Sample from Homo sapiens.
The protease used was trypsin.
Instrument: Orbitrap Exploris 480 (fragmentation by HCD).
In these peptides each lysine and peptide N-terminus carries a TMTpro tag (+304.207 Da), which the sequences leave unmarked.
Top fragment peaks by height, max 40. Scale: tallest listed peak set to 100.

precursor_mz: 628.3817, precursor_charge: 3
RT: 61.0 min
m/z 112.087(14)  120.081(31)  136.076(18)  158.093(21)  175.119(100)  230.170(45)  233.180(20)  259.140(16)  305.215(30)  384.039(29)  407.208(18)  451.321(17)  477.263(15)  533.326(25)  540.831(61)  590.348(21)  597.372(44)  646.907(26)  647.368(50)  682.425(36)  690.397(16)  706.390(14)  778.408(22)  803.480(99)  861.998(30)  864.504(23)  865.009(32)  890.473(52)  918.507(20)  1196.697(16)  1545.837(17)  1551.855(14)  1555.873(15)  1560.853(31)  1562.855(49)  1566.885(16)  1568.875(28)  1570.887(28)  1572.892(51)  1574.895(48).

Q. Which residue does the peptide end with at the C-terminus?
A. It is arginine (R).

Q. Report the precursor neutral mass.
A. Mass (neutral) 1882.123 Da, computed as (m/z − 1.00728) × 3.

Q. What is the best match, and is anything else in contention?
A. LDKDIVALMTR, probability 99%

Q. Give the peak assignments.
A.
| m/z | ion |
|---|---|
| 112.087 | imm R-NH3 |
| 158.093 | y1-NH3 |
| 175.119 | y1 |
| 259.140 | y2-NH3 |
| 305.215 | tag ion |
| 407.208 | y3 |
| 533.326 | b2 |
| 540.831 | b4^2 |
| 597.372 | b5^2 |
| 646.907 | b6^2 |
| 682.425 | b7^2 |
| 690.397 | y6 |
| 803.480 | y7 |
| 918.507 | y8 |

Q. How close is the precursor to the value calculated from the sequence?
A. Taking 628.3808 as the calculated m/z, the error equals +1.4 ppm.

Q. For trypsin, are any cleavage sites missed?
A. The missed-cleavage count is 1, with no cut after K3.